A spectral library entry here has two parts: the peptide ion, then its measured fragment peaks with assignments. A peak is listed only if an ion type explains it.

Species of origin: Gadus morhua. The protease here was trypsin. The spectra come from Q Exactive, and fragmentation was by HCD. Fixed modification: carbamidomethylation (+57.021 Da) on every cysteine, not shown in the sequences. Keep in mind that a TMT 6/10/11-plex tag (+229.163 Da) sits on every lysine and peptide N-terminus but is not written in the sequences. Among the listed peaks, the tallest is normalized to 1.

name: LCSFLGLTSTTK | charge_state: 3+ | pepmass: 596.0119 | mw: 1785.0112
m/z,RelativeIntensity,label
120.081,0.24,imm F
161.092,0.05,TS-CO internal
171.076,0.09,TS-H2O internal
189.087,0.04,TS internal
215.139,0.04,LT internal
230.170,0.33,whole tag
254.150,0.06,GLT-H2O internal
272.161,0.05,GLT internal
315.260,0.04,a1
343.254,0.11,b1
376.276,0.55,y1
477.324,0.56,y2
503.285,0.13,b2
562.323,0.05,a3
572.307,0.10,b3-H2O
578.371,0.41,y3
590.317,0.41,b3
665.403,0.40,y4
709.391,0.25,a4
719.375,0.07,b4-H2O
737.386,0.77,b4
766.451,0.24,y5
822.475,0.05,a5
850.470,0.35,b5
907.491,1.00,b6
918.544,0.04,y7-H2O
936.559,0.05,y7
992.580,0.05,a7
1020.575,0.09,b7
//
Match probability: 0.99

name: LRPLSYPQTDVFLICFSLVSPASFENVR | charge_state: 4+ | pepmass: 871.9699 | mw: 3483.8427
m/z,RelativeIntensity,label
120.081,0.48,imm F
133.043,0.12,imm C(cam)
136.076,0.07,imm Y
169.097,0.04,PA internal
175.119,0.13,y1
226.119,0.06,PQ internal
230.171,0.20,whole tag
256.130,0.04,SPA internal
274.123,0.04,IC internal
280.112,0.04,CF-CO internal
308.107,0.05,CF internal
377.128,0.22,CFS-H2O internal
388.231,0.09,y3
395.139,0.06,CFS internal
592.854,0.06,b8^2
664.343,0.05,y5
700.892,0.81,b10^2
750.426,0.75,b11^2
751.375,0.09,y6
822.412,0.09,y7
823.961,1.00,b12^2
880.503,0.68,b13^2
919.465,0.50,y8
937.044,0.12,b14^2
937.546,0.17,b14^2 isotope
959.589,0.08,b6
988.485,0.04,y9-H2O
1006.497,0.54,y9
1105.566,0.32,y10
1125.606,0.07,b17-NH3^2
1218.648,0.06,y11
1305.684,0.08,y12
1400.774,0.05,b10
1499.846,0.04,b11
//
Match probability: 0.99

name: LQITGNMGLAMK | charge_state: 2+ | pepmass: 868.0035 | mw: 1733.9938
m/z,RelativeIntensity,label
230.170,1.00,whole tag
315.259,0.23,a1
343.254,0.47,b1
376.276,0.47,y1
443.318,0.10,a2
471.313,0.70,b2
507.316,0.26,y2
556.402,0.14,a3
578.354,0.30,y3
584.397,0.30,b3
685.445,0.19,b4
691.438,0.07,y4
742.466,0.06,b5
748.459,0.22,y5
828.515,0.04,a6
856.510,0.20,b6
858.999,0.06,prec-H2O^2
859.494,0.11,prec-NH3^2
879.499,0.12,y6
959.555,0.04,a7
987.548,0.09,b7
993.544,0.06,y7
1044.572,0.18,b8
1050.563,0.18,y8
1129.657,0.06,a9
1151.612,0.25,y9
1157.655,0.11,b9
1228.690,0.12,b10
1264.695,0.10,y10
1359.731,0.07,b11
1375.731,0.05,y11-NH3
1392.754,0.09,y11
//
Match probability: 0.99

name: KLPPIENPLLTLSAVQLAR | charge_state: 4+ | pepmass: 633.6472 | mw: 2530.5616
m/z,RelativeIntensity,label
175.119,0.06,y1
183.149,0.04,LP-CO internal
187.144,0.04,LT-CO internal
197.128,0.02,LT-H2O internal
211.144,0.03,LP internal
215.139,0.02,LT internal
226.082,0.02,EN-H2O internal
228.134,0.02,VQ internal
230.170,0.05,whole tag
244.093,0.02,EN internal
246.156,0.02,y2
350.759,0.08,b2^2
359.239,0.02,y3
399.286,0.04,b3^2
470.272,0.02,y4-NH3
487.300,0.04,y4
504.354,0.18,b5^2
551.282,0.03,PPIEN internal
568.876,0.33,b6^2
586.367,0.08,y5
587.428,0.03,b1
617.384,0.02,b7-NH3^2
625.396,0.08,PLLTLS internal
625.897,1.00,b7^2
657.404,0.09,y6
674.423,0.07,b8^2
700.512,0.06,b2
730.966,0.11,b9^2
744.436,0.31,y7
787.506,0.02,b10^2
829.025,0.03,b11-H2O^2
857.520,0.08,y8
958.568,0.15,y9
1053.642,0.02,y10-H2O
1071.652,0.12,y10
1136.743,0.02,b6
1250.786,0.03,b7
//
Match probability: 0.99

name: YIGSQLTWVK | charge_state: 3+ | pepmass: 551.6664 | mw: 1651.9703
m/z,RelativeIntensity,label
136.076,0.09,imm Y
159.092,0.56,imm W
230.170,0.54,whole tag
260.139,0.06,TW-CO internal
288.134,0.05,TW internal
322.702,0.05,y3-NH3^2
365.238,0.06,a1
376.275,1.00,y1
393.233,0.24,b1
475.344,0.91,y2
478.322,0.03,a2
506.318,0.21,b2
563.339,0.32,b3
622.375,0.07,a4
632.360,0.17,b4-H2O
650.370,0.30,b4
661.423,0.38,y3
750.434,0.20,a5
760.419,0.11,b5-H2O
762.471,0.17,y4
778.430,0.68,b5
863.520,0.04,a6
891.513,0.12,b6
974.550,0.15,b7-H2O
992.562,0.08,b7
//
Match probability: 0.99